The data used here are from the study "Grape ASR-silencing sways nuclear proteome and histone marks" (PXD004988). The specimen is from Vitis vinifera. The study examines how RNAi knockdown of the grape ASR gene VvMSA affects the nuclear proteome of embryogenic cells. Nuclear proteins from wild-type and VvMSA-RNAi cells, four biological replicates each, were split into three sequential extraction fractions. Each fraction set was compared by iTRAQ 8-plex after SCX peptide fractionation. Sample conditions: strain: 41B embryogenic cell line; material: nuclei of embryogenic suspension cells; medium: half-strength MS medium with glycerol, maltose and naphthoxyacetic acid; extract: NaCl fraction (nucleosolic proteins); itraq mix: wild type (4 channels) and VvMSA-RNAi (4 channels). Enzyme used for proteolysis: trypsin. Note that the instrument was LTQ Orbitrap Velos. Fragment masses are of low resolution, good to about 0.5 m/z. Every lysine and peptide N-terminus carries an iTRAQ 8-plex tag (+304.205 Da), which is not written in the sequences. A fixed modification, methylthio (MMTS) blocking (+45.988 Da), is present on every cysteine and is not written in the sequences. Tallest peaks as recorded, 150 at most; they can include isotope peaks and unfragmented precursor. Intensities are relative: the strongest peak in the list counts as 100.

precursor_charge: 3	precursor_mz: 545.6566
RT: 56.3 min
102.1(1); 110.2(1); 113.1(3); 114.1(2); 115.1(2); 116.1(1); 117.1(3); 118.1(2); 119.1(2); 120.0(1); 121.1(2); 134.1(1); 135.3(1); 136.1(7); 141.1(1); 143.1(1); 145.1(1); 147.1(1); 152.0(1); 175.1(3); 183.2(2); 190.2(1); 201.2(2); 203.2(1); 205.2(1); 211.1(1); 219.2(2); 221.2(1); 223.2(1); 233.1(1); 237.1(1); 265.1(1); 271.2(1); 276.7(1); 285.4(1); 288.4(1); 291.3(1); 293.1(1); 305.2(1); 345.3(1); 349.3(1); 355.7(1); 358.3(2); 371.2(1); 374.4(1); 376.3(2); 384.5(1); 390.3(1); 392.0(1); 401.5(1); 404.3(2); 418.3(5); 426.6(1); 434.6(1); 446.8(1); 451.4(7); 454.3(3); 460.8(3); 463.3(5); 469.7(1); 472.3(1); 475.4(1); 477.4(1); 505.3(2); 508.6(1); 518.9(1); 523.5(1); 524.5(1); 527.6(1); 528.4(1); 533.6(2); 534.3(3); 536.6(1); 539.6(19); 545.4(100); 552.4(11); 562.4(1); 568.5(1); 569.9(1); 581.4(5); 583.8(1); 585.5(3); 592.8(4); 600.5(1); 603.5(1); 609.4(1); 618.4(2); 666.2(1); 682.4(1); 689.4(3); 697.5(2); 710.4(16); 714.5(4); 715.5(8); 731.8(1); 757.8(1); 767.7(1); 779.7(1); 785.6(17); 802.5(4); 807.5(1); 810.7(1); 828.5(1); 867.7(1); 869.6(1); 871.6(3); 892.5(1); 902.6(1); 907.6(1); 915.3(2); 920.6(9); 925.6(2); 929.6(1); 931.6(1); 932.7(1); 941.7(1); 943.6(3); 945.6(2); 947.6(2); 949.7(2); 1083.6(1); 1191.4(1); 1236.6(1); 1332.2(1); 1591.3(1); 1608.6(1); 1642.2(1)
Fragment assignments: 539.6 -> precursor-18^3+ | 710.4 -> b3 | 552.4 -> y2 | 920.6 -> b5 | 715.5 -> y3 | 451.4 -> y1 | 136.1 -> imm Y | 463.3 -> y5^2+ | 418.3 -> b1 | 581.4 -> b2 | 592.8 -> b7^2+ | 454.3 -> y5-18^2+ | 460.8 -> b5^2+ | 358.3 -> y3^2+ | 925.6 -> y5 | 697.5 -> y3-18 | 404.3 -> b4^2+ | 276.7 -> y2^2+ | 583.8 -> b7-18^2+ | 828.5 -> y4 | 682.4 -> a3 | 807.5 -> b4 | 355.7 -> b3^2+ | 902.6 -> b5-18 | 1083.6 -> b6
Leading candidate: LYEPLYTK
Match confidence: 99%
Mods: only the fixed ones | Matched intensity: 36% | Backbone bonds with an ion: 7 of 7 | Order not fixed by the main ion series: none